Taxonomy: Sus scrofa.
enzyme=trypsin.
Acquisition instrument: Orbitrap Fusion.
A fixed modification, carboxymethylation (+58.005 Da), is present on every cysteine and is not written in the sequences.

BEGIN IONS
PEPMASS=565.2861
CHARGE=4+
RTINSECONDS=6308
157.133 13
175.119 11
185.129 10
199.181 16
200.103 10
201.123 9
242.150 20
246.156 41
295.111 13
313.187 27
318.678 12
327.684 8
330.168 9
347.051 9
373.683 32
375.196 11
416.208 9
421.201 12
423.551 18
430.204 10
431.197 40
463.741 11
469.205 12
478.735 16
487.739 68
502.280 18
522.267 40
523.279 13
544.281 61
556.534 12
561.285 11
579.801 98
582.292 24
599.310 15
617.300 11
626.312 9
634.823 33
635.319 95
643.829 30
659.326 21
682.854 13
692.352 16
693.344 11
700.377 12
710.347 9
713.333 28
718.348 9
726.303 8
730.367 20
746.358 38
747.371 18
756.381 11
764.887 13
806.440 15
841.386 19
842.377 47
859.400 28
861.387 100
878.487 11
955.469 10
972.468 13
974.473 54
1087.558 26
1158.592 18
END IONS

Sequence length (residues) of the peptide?
Peptide length = 19 residues.

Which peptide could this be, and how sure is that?
QNKDLMELQALIDSHFEAR
Chance of being right: 0.99

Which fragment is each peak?
175.12 is y1, 246.16 is y2, 375.20 is y3, 522.27 is y4, 659.33 is y5, 330.17 is y5^2, 746.36 is y6, 373.68 is y6^2, 861.39 is y7, 431.20 is y7^2, 974.47 is y8, 487.74 is y8^2, 1087.56 is y9, 544.28 is y9^2, 1158.59 is y10, 579.80 is y10^2, 643.83 is y11^2, 700.38 is y12^2, 764.89 is y13^2, 599.31 is b5, 859.40 is b7, 430.20 is b7^2, 478.74 is y8-H2O^2, 634.82 is y11-H2O^2, 635.32 is y11-NH3^2, 756.38 is y13-NH3^2, 469.21 is b4-NH3, 582.29 is b5-NH3, 713.33 is b6-NH3, 841.39 is b7-H2O, 842.38 is b7-NH3, 421.20 is b7-H2O^2, 955.47 is b8-NH3, 157.13 is internal-AL-CO, 185.13 is internal-AL, 200.10 is internal-QA, 242.15 is internal-LQ, 313.19 is internal-LQA

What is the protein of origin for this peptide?
Troponin T, fast skeletal muscle (TNNT3, Q75NG9), residues 77 to 95.

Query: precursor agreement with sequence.
The error is -0.4 ppm relative to the theoretical m/z of 565.2863.

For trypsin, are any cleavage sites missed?
1 found, after K3.

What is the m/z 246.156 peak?
What appears at m/z 246.156 is y2, namely the last 2 residues (AR), charge 1+.